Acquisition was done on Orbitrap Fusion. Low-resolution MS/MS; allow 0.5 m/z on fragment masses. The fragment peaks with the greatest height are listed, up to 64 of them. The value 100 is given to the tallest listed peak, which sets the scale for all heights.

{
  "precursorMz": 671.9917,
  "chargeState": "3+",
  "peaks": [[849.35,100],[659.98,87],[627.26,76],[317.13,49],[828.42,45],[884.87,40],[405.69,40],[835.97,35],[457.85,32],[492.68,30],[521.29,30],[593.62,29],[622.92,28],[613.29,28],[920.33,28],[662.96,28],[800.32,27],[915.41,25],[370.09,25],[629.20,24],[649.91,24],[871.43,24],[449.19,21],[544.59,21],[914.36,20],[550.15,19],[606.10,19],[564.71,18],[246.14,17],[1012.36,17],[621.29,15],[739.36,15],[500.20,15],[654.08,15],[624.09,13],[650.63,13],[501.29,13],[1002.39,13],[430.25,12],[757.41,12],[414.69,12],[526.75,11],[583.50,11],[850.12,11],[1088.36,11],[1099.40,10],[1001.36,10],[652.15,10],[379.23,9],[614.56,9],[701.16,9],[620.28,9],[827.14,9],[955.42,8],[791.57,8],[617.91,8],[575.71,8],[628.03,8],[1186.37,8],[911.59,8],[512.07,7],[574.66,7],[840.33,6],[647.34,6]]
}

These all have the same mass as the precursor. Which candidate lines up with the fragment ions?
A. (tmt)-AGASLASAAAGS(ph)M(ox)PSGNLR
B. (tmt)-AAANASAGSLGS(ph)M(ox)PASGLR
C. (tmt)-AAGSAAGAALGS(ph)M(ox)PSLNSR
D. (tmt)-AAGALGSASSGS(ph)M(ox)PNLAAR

D, namely (tmt)-AAGALGSASSGS(ph)M(ox)PNLAAR. Match counts for b and y ions: 3 for A, 5 for B, 2 for C and 18 for D.

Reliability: 85%
Other candidates: (tmt)-AAGALGSASS(ph)GSM(ox)PNLAAR [10%]
Ion assignments (top candidate):
246.14	y2
317.13	y3
430.25	y4
955.42	y8
1012.36	y9
1099.40	y10
550.15	y10²⁺
1186.37	y11
593.62	y11²⁺
629.20	y12²⁺
701.16	y14²⁺
500.20	b4
613.29	b5
757.41	b7
828.42	b8
915.41	b9
1002.39	b10
849.35	b16²⁺
884.87	b17²⁺
920.33	b18²⁺
914.36	y9-H3PO4
457.85	y9-H3PO4²⁺
739.36	b7-H2O
449.19	b9-H2O²⁺
492.68	b10-H2O²⁺
521.29	b11-H2O²⁺
564.71	b12-H3PO4²⁺
800.32	b16-H3PO4²⁺
840.33	b16-H2O²⁺
835.97	b17-H3PO4²⁺
871.43	b18-H3PO4²⁺
911.59	b18-H2O²⁺